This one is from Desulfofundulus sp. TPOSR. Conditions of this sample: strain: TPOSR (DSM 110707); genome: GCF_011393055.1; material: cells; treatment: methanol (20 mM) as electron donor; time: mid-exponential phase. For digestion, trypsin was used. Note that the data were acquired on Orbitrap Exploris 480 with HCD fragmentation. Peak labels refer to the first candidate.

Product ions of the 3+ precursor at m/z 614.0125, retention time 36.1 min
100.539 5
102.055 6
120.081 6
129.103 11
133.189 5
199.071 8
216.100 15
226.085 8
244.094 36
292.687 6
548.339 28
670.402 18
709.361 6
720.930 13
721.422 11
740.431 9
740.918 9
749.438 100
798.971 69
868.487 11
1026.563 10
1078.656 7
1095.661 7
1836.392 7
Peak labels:
1095.661 → y(10)
548.339 → y(10)(2+)
670.402 → y(12)(2+) +IM
720.930 → y(13)(2+) +T
749.438 → y(14)(2+) +G
798.971 → y(15)(2+) +V
244.094 → b(2) +NE
740.431 → y(14)-18(2+)
740.918 → y(14)-17(2+)
226.085 → b(2)-18
216.100 → a(2)
102.055 → imm(E)
ID: NEVGTIMPIAEIGRLAR [90%]
Monoisotopic mass: 1839.0037 Da; Error: +6.5 ppm; Matched intensity: 78%; Backbone bonds with an ion: 5 of 16; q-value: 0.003; From protein: Cysteine desulfurase IscS (iscS, A0A1M6IDC8); Residues: 152-168; Precursor neutral mass: 1839.016 Da; Stretches of unproven order: N1-E2, I6-M7, P8-R17